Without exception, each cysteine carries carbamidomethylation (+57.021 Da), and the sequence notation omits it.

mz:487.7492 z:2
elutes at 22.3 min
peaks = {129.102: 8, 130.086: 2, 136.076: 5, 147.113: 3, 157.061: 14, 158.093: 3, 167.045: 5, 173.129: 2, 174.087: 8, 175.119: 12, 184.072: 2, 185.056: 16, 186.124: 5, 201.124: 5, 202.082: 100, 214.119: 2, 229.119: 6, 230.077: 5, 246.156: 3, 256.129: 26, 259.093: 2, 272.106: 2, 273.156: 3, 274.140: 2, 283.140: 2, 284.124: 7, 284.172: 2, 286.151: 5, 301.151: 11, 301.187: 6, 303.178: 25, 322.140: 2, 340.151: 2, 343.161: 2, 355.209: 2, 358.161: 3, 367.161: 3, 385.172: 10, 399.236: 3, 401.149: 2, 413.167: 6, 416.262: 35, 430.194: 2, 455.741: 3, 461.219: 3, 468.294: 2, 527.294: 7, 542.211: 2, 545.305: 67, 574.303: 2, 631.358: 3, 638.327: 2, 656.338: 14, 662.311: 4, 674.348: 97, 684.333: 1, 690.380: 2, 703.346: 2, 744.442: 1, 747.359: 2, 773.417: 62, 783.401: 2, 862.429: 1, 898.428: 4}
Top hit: SNVEELGAR 99%
Elemental formula: C39H67N13O16
Theoretical neutral mass: 973.4829 Da
Error: +1.0 ppm
Share of listed intensity explained: 80%
Bond coverage: 7 of 8
Organism: Sulfurospirillum multivorans
Neutral mass: 973.484 Da
Order taken from the database: S1-N2
Peak labels: y1 at 175.12 | y2 at 246.16 | y3 at 303.18 | y4 at 416.26 | y5 at 545.31 | y5^2 at 273.16 | y6 at 674.35 | y7 at 773.42 | b2 at 202.08 | b3 at 301.15 | b4 at 430.19 | y1-NH3 at 158.09 | y3-NH3 at 286.15 | y4-NH3 at 399.24 | y5-H2O at 527.29 | y6-H2O at 656.34 | b2-H2O at 184.07 | b2-NH3 at 185.06 | b3-H2O at 283.14 | b3-NH3 at 284.12 | b4-NH3 at 413.17 | b5-NH3 at 542.21 | a2 at 174.09 | int(NV-CO) at 186.12 | int(VE-CO) at 201.12 | int(NV) at 214.12 | int(VE) at 229.12 | int(EE) at 259.09 | int(VEE-H2O) at 340.15 | int(NVE) at 343.16 | int(VEE) at 358.16

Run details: The study's record names Sulfurospirillum multivorans and Sulfurospirillum cavolei NBRC 109482. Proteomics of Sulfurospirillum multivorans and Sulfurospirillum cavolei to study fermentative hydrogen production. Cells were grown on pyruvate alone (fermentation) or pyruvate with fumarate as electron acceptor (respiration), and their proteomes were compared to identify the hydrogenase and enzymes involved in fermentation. Sample conditions: material: cells; extract: crude extract, short SDS gel cleanup. The protease here was trypsin. Fragmentation by HCD; spectra measured on Orbitrap Fusion.